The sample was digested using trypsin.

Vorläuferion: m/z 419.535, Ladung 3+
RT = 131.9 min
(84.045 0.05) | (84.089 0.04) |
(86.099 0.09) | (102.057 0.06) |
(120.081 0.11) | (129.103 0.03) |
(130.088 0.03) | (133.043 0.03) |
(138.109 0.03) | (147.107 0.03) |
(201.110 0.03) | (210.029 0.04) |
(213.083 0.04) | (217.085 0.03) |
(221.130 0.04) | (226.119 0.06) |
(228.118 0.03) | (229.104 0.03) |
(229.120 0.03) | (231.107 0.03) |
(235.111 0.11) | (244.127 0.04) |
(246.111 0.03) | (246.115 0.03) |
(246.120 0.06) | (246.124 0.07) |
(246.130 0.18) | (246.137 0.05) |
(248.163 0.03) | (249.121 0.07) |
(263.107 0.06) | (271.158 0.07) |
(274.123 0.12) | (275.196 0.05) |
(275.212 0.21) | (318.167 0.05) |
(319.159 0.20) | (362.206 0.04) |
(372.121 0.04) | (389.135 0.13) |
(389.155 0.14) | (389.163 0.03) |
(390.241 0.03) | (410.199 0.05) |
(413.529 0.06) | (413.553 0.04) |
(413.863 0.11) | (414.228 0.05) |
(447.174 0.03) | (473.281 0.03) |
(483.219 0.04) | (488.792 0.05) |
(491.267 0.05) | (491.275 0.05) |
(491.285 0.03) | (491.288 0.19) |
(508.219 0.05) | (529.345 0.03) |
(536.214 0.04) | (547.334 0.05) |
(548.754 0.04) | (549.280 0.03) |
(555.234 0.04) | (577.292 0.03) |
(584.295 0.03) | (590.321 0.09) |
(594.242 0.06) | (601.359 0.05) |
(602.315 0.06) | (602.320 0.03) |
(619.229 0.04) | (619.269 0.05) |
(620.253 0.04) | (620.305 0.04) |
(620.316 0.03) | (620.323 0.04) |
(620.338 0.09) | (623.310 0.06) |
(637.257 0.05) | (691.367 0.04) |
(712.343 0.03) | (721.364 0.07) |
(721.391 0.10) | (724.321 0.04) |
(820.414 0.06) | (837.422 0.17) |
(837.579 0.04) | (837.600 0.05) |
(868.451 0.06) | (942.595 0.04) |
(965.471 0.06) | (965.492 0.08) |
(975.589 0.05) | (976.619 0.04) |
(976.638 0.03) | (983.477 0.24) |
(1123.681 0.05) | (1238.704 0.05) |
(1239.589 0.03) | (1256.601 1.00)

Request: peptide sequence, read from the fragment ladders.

Taking the precursor at m/z 419.535 with its charge of 3+, we get a neutral mass of 1255.583 Da.

With water plus a proton (19.018) as the starting point, the y ladder from the C-terminus reads:
y1 147.107: +128.089 = K
y2 275.212: +128.105 = K
y3 390.241: +115.029 = D
y4 491.285: +101.044 = T
y5 620.323: +129.038 = E
y6 721.364: +101.041 = T
y7 868.451: +147.087 = F
y8 983.477: +115.026 = D
What is left from the last y ion to MH+: 273.11 = a gap that fits C(+57.02) + L/I, or S + W (order open)

The b series goes from the N-terminus, and its starting value is a proton (1.007):
b2 274.123: +273.116 = a gap that fits C(+57.02) + L/I, or S + W (order open)
b3 389.155: +115.032 = D
b4 536.214: +147.059 = F
b5 637.257: +101.043 = T

Result: [273.116 Da]DFTETDKK, incomplete where a mass is shown.

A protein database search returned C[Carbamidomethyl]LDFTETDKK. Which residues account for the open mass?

- C[Carbamidomethyl]L: calculated 273.115, observed 273.116
Calculated mass 1255.575 Da; observed 1255.583 Da.

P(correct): 0.99
Explained peaks:
- immonium E-H2O, 84.045
- immonium L/I, 86.099
- immonium E, 102.057
- immonium F, 120.081
- y1-H2O+, 129.103
- y1-NH3+, 130.088
- a1+, 133.043
- y2++, 138.109
- y1+, 147.107
- a2+, 246.124
- y4++, 246.137
- b2+, 274.123
- y2+, 275.212
- b3+, 389.155
- y3+, 390.241
- precursor-H2O+++, 413.529
- precursor-NH3+++, 413.863
- TETD internal, 447.174
- y4-H2O+, 473.281
- y8-H2O++, 483.219
- y4+, 491.285
- a4+, 508.219
- b4+, 536.214
- y5-H2O+, 602.315
- b5-H2O+, 619.269
- y5+, 620.323
- b5+, 637.257
- y6+, 721.364
- y7+, 868.451
- y8-H2O+, 965.471
- y8+, 983.477
- precursor+, 1256.601